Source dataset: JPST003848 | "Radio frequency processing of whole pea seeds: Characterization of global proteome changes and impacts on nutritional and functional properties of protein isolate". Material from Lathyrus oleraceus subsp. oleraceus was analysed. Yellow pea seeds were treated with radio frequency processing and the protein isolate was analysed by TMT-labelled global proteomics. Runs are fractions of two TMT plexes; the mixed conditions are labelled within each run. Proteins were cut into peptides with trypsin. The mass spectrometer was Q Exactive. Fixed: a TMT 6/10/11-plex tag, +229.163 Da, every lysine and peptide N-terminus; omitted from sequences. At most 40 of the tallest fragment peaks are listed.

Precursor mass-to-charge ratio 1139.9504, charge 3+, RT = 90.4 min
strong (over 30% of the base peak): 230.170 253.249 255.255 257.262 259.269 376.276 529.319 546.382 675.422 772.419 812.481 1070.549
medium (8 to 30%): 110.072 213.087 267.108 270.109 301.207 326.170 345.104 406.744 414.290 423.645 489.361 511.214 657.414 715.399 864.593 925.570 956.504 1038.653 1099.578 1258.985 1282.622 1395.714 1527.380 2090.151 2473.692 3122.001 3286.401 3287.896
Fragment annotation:
376.28 y1 +K
489.36 y2 +L
546.38 y3 +G
675.42 y4 +E
812.48 y5 +H
406.74 y5++
925.57 y6 +I
1038.65 y7 +L
301.21 b1 +A
414.29 b2 +L
529.32 b3 +D
715.40 b4 +W
772.42 b5 +G
956.50 b7 +PS
1070.55 b9 +GG
1282.62 b11 +PD
1395.71 b12 +L
657.41 y4-H2O
213.09 internal PD
267.11 internal HE
270.11 internal GPD
326.17 internal PDL
345.10 internal DDGG
511.21 internal PSGGPD
110.07 Imm-H
230.17 intact tag
Top candidate: ALDWGPSGGPDLIVDDGGDVTLLIHEGLK
P(correct): 99%
Runners-up: nothing close
Modifications: only the fixed ones
Elemental formula: C148[13C]8H247N35[15N]2O48
Precursor error: +1.8 ppm
Matched intensity: 69%
Protein: Adenosylhomocysteinase (KIW84_052966, A0A9D4WQ43)
Location: 124-152
Order taken from the database: P6-S7, P10-D11, I13-L22